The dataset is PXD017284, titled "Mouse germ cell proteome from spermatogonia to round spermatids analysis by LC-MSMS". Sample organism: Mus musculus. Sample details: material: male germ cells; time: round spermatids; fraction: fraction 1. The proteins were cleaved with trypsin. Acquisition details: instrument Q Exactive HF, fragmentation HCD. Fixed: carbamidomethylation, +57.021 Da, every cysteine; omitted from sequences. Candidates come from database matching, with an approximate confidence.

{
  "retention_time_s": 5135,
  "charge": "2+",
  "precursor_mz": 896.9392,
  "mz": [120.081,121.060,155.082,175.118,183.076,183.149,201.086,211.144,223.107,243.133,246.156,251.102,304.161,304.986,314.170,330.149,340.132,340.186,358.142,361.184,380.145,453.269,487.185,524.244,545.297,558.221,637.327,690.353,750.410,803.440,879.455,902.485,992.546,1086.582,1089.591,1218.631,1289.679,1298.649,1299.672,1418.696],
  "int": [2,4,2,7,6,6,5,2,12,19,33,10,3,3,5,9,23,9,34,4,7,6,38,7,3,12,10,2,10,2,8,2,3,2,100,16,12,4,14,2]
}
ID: CTIEAEPLEIIYDAR, confident
Modified residues: only the fixed ones; Chemical formula: C78H125N19O27S; Calculated monoisotopic mass: 1791.8713 Da; Intensity explained: 60%; Backbone bonds with an ion: 12 of 14; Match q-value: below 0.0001; Taxon: Mus musculus; Precursor neutral mass: 1791.864 Da; Order not fixed by the main ion series: C1-I3
Assignments:
- 1089.591: y9
- 246.156: y2
- 243.133: IE internal
- 1218.631: y10
- 1289.679: y11
- 750.410: y6
- 637.327: y5
- 340.186: EPL internal
- 879.455: y7
- 175.118: y1
- 524.244: y4
- 453.269: PLEI internal
- 183.149: PL-CO internal
- 183.076: EA-H2O internal
- 201.086: EA internal
- 314.170: IEA internal
- 361.184: y3
- 992.546: y8
- 545.297: y9^2
- 211.144: PL internal
- 1418.696: y12